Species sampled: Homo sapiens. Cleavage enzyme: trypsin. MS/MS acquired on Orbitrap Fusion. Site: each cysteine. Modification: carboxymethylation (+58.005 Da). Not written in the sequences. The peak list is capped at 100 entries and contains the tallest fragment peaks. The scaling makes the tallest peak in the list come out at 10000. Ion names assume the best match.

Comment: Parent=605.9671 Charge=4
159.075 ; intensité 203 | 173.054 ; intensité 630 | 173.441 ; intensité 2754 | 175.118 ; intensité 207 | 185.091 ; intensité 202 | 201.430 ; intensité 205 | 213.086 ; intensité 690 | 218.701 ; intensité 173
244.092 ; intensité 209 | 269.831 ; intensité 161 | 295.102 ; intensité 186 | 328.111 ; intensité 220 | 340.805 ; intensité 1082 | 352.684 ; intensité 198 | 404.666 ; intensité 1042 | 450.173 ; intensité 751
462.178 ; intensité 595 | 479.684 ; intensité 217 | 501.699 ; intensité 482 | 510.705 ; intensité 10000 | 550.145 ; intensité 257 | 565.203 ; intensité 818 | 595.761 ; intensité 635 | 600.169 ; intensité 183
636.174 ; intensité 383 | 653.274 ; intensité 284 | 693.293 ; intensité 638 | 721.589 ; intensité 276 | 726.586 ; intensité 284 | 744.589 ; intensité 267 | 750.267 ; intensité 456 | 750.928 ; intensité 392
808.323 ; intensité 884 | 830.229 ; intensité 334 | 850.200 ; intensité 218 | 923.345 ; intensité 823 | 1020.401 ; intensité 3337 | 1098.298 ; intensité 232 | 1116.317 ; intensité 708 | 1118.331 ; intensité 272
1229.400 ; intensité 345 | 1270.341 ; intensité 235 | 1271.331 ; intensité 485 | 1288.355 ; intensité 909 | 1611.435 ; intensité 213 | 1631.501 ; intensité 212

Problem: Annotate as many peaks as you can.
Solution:
- 510.705: y8^2+
- 1020.401: y8
- 340.805: y8^3+
- 404.666: y6^2+
- 1288.355: b12
- 808.323: y6
- 923.345: y7
- 565.203: y4
- 450.173: y3
- 1116.317: b10
- 213.086: int. PD
- 693.293: y5
- 595.761: y10^2+
- 173.054: b2
- 462.178: y7^2+
- 1271.331: b12-NH3
- 501.699: y8-H2O^2+
- 750.267: y19^3+
- 636.174: b12-NH3^2+
- 653.274: y11^2+
- 726.586: y18^3+
- 550.145: b10-NH3^2+
- 1270.341: b12-H2O
- 1098.298: b10-H2O
- 328.111: int. PDD
- 244.092: b3
- 175.118: y1
- 185.091: int. PD-CO

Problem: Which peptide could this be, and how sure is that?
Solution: GDACDHDDDNDGIPDDKDNCR, firm

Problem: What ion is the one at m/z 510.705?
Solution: m/z 510.705 is identified as y8^2+, representing the last 8 residues (PDDKDNCR), charge 2+.

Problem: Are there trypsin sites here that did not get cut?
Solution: 1 found, after K17.

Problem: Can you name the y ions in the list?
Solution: y1, y3, y4, y5, y6, y7, y8, y10, y11, y18 and y19.